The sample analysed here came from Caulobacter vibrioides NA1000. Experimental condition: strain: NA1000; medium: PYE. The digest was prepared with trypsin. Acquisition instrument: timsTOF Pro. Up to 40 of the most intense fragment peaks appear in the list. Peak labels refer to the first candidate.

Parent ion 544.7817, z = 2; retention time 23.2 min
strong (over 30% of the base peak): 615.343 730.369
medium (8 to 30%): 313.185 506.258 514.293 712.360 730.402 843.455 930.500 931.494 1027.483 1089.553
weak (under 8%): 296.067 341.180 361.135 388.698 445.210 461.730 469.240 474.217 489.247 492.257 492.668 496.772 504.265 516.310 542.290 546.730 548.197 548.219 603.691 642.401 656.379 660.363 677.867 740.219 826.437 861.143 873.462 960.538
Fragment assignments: 514.293 -> y_4; 615.343 -> y_5 +T; 730.369 -> y_6 +D; 843.455 -> y_7 +I; 474.217 -> b_5; 712.360 -> y_6-H2O; 492.257 -> y_9-H2O^2; 341.180 -> b_4-H2O
Peptide matches:
1. SASIDTPIER | 99%
Mods: none
Formula: C45H77N13O18
Calculated mass: 1087.5510 Da
Precursor error: -1.9 ppm
Bonds covered: 4 of 9
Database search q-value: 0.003
Protein match: Xaa-pro dipeptidyl-peptidase (CCNA_02237, A0A0H3CBJ5)
Protein positions: 395-404
Taxon: Caulobacter vibrioides
Precursor neutral mass: 1087.549 Da
Termini: one end was not made by the enzyme